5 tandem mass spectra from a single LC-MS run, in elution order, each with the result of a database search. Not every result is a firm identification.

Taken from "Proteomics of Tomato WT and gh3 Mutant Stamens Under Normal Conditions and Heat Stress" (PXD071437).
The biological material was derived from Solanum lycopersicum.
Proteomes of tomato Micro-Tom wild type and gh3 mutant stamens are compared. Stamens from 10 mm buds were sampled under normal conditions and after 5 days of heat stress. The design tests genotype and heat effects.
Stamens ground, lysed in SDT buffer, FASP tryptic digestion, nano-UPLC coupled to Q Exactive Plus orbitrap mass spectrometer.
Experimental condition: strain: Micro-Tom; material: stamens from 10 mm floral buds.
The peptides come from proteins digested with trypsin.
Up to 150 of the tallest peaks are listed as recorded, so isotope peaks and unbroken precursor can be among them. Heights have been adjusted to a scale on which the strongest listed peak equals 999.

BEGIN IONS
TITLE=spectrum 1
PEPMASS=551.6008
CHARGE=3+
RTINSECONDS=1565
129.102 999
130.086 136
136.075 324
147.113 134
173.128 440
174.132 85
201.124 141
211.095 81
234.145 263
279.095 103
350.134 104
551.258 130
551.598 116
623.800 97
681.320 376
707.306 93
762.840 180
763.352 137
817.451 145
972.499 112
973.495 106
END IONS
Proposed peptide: KYYFELISDMTDK, moderate
Peak annotations:
147.113: y(1)
681.320: y(11)^2
762.840: y(12)^2
129.102: y(1)-18
130.086: y(1)-17
551.598: precursor^3
136.075: Y immonium

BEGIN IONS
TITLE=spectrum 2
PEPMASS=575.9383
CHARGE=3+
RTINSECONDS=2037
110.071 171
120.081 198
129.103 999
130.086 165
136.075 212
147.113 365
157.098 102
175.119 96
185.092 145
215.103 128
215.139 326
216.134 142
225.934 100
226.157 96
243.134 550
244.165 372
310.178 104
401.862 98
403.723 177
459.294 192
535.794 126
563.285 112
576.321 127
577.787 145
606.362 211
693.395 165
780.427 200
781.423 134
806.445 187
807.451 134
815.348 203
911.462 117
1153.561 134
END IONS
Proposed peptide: unassigned

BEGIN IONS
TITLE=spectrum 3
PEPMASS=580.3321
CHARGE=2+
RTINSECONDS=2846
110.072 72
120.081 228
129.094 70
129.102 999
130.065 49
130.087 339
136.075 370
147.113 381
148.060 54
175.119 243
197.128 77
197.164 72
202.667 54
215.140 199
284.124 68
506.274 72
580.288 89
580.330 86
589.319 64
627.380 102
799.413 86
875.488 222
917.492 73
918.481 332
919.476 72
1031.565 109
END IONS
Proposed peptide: KIEIDEATLK, strong
Modified residues: none
Calculated mass: 1158.6496 Da
Protein's organism: Solanum lycopersicum
Peak annotations:
147.113: y(1)
918.481: y(8)
1031.565: y(9)
799.413: b(7)
129.102: y(1)-18
130.087: y(1)-17
580.330: precursor^2

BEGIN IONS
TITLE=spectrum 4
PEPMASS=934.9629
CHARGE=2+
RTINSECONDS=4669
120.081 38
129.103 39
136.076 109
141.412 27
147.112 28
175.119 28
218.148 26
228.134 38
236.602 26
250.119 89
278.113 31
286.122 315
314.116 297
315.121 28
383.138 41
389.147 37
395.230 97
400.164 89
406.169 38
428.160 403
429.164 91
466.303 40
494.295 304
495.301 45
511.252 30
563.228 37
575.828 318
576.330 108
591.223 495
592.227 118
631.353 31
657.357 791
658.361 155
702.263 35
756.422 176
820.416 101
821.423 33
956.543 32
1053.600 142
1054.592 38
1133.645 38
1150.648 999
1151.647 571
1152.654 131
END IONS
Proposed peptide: unidentified

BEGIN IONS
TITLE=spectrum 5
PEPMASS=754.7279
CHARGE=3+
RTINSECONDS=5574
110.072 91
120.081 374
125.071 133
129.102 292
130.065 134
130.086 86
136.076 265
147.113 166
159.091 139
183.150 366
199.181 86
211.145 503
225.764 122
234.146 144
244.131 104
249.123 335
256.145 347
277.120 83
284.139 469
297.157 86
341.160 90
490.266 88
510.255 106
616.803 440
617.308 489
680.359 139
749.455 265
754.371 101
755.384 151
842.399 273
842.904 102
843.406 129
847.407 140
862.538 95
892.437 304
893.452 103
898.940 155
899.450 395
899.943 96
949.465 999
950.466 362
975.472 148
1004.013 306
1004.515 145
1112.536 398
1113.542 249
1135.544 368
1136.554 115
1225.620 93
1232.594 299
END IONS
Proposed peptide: AALPLLSDQQIHQMMEAPLR, strong
Modified residues: none
Calculated mass: 2261.1660 Da
Protein's organism: Solanum lycopersicum
Peak annotations:
847.407: y(7)
975.472: y(8)
1112.536: y(9)
1225.620: y(10)
842.399: y(14)^2
898.940: y(15)^2
1004.013: y(17)^2
125.071: b(2)-18
110.072: H immonium
842.904: y(14)^2 13C
843.406: y(14)^2 13C2
1004.515: y(17)^2 13C
1113.542: y(9) 13C